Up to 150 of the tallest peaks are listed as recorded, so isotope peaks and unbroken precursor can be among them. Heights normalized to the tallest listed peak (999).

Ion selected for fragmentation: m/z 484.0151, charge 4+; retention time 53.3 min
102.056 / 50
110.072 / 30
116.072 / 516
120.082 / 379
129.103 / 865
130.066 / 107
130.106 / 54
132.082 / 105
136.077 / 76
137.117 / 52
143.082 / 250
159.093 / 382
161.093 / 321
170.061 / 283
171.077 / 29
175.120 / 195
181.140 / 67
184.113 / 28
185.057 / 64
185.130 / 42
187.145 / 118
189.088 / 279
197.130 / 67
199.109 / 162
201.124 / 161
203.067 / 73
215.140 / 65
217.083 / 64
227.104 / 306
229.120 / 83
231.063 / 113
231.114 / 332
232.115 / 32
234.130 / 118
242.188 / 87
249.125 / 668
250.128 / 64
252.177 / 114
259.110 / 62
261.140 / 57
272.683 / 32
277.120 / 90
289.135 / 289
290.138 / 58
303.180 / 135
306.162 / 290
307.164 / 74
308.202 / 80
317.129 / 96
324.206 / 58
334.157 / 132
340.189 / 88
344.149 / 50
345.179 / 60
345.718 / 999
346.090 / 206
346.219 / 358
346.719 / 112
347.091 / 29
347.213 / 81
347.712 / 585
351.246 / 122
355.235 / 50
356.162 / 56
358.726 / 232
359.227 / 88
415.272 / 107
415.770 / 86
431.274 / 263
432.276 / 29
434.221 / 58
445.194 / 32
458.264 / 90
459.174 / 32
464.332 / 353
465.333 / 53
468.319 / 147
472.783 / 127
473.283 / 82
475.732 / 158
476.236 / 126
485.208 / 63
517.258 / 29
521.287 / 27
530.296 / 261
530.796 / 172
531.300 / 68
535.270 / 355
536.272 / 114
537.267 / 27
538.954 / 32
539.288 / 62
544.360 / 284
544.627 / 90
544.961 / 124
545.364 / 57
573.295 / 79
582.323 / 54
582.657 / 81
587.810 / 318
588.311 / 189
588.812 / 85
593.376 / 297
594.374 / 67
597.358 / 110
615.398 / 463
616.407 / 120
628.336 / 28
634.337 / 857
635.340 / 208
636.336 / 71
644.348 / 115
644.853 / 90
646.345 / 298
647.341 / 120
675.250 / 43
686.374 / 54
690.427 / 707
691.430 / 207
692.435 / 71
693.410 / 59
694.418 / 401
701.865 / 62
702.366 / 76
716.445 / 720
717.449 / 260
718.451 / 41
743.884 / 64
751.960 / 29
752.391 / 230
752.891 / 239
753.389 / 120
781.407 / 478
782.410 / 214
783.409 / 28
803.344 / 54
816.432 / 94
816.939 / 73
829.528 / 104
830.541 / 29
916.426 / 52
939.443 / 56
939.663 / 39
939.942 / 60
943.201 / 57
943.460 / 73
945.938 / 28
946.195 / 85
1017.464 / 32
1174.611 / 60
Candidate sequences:
1) STIKTDLDDDITALKQR [near certain]
Theoretical neutral mass: 1932.0164 Da | Mass error: +7.7 ppm | Bonds covered: 15 of 16 | Organism: Homo sapiens | Precursor neutral mass: 1932.031 Da | Order not shown by the fragments: S1-T2
Marked peaks:
161.093: a2
171.077: b2-H2O
175.120: y1
189.088: b2
272.683: y4^2
303.180: y2
308.202: y5^2
344.149: int. DLD
345.179: int. KTD
346.090: int. DDD
347.091: int. DDD 13C
358.726: y6^2
359.227: y6^2 13C
415.272: y7^2
415.770: y7^2 13C
431.274: y3
432.276: y3 13C
445.194: int. TDLD
458.264: int. IKTD
459.174: int. DLDD
472.783: y8^2
473.283: y8^2 13C
521.287: y9-H2O^2
530.296: y9^2
530.796: y9^2 13C
531.300: y9^2 13C2
544.360: y4
544.627: y14^3
544.961: y14^3 13C
545.364: y4 13C
582.323: y15^3
582.657: y15^3 13C
587.810: y10^2
588.311: y10^2 13C
588.812: y10^2 13C2
615.398: y5
616.407: y5 13C
628.336: b6-H2O
644.348: y11^2
644.853: y11^2 13C
646.345: b6
701.865: y12^2
702.366: y12^2 13C
716.445: y6
717.449: y6 13C
718.451: y6 13C2
743.884: y13-NH3^2
752.391: y13^2
752.891: y13^2 13C
753.389: y13^2 13C2
816.432: y14^2
816.939: y14^2 13C
829.528: y7
1174.611: y10

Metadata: Species: Homo sapiens. Experimental condition: extract: whole proteome; method: triplex SILAC (light/medium/heavy), basic reversed-phase fractionation, Q Exactive; silac mix: light DMSO, medium lenalidomide 1 uM, heavy lenalidomide 10 uM; fraction: 21. Digestion enzyme: trypsin. The method of fragmentation was HCD.